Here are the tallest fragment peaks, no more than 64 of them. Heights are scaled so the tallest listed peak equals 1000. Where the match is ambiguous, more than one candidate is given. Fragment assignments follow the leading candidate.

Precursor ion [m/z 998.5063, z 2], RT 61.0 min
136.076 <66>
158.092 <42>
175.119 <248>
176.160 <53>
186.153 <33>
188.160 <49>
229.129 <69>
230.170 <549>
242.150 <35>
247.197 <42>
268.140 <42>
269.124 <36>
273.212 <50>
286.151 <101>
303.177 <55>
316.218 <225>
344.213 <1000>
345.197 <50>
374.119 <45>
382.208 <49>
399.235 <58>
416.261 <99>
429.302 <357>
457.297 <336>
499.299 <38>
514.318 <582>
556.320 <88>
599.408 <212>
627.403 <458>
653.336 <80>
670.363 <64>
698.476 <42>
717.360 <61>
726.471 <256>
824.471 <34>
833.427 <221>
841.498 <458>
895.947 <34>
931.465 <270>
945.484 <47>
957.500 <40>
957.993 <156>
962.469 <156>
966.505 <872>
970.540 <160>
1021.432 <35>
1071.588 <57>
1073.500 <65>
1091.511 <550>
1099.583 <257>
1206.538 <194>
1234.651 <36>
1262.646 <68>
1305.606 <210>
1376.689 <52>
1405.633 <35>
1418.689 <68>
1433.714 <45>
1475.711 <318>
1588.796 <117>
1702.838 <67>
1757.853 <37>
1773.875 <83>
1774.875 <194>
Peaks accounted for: 175.119 -> y1 +R, 303.177 -> y2 +Q, 416.261 -> y3 +L, 344.213 -> b1 +[+229.1629]-N, 457.297 -> b2 +I, 514.318 -> b3 +G, 627.403 -> b4 +I, 726.471 -> b5 +V, 841.498 -> b6 +D, 970.540 -> b7 +E, 1099.583 -> b8 +E, 1262.646 -> b9 +Y, 1376.689 -> b10 +N, 1433.714 -> b11 +G, 158.092 -> y1-NH3, 286.151 -> y2-NH3, 399.235 -> y3-NH3, 499.299 -> y4-CH4SO, 556.320 -> y5-CH4SO, 670.363 -> y6-CH4SO, 833.427 -> y7-CH4SO, 962.469 -> y8-CH4SO, 1091.511 -> y9-CH4SO, 1206.538 -> y10-CH4SO, 1305.606 -> y11-CH4SO, 1418.689 -> y12-CH4SO, 1475.711 -> y13-CH4SO, 1588.796 -> y14-CH4SO, 824.471 -> b6-NH3, 316.218 -> a1, 429.302 -> a2, 599.408 -> a4, 698.476 -> a5, 1071.588 -> a8, 1234.651 -> a9, 966.505 -> p-CH4SO 2+, 242.150 -> LQ internal, 374.119 -> DEE internal, 136.076 -> immonium Y, 230.170 -> cleaved tag
ID: [+229.1629]-NIGIVDEEYNGM[+15.9949]LQR, secure
Formula: C82[13C]4H139N22[15N]O29S | Calculated monoisotopic mass: 1994.9934 Da | Precursor mass error: +2.3 ppm | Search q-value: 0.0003

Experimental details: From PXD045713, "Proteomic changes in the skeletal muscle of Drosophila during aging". Biological source: Drosophila melanogaster. Sample conditions: run type: fraction series; strain: w1118; material: thorax (skeletal muscle), male; mixed conditions: age 1 week and 8 weeks; fraction: 13. The protease here was trypsin. The measurements used Orbitrap Fusion as the mass spectrometer and HCD for fragmentation.